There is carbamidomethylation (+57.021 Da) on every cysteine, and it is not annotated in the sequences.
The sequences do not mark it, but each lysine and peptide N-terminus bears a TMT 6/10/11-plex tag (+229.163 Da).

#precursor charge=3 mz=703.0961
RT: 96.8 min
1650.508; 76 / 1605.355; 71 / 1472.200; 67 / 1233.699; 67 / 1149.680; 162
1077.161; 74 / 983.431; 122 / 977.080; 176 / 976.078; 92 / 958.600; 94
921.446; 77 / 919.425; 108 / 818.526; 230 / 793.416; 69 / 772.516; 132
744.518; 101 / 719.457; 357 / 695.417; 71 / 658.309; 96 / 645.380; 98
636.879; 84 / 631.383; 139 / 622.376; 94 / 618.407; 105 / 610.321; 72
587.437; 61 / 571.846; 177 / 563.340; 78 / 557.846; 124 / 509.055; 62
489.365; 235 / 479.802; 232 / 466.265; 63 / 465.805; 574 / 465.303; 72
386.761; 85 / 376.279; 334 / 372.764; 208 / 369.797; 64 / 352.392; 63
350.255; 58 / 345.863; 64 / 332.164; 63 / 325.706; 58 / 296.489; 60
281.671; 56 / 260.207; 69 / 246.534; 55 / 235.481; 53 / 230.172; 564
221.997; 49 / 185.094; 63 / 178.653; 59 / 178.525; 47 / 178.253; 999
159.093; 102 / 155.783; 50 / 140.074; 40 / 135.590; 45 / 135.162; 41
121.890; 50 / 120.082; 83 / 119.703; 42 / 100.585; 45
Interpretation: KGQWPSFVTEIK - almost certain, 99%
Chemical formula: C91[13C]12H162N19[15N]3O24; Calculated monoisotopic mass: 2106.2446 Da; Bond coverage: 9 of 11; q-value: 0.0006; Protein's organism: Desulfitobacterium hafniense; Observed mass: 2106.266 Da; Peptide ends: one end was not made by the enzyme
What each peak is: F immonium at 120.082, W immonium at 159.093, whole tag at 230.172, PSF internal at 332.164, y1 at 376.279, b3(2+) at 386.761, b4(2+) at 479.802, y2 at 489.365, b6(2+) at 571.846, b1 at 587.437, y3 at 618.407, b7(2+) at 645.380, y4 at 719.457, a3 at 744.518, b3 at 772.516, y5 at 818.526, b4 at 958.600, y8 at 1149.680

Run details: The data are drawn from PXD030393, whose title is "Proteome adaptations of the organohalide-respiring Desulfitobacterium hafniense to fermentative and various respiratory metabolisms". The sample originates from Desulfitobacterium hafniense DCB-2. Sample conditions: strain: DCB-2; material: cells; extract: OFF-Gel peptide fraction; fraction: 11. The digest was prepared with trypsin. How were the spectra acquired? On Orbitrap Fusion Lumos, using HCD.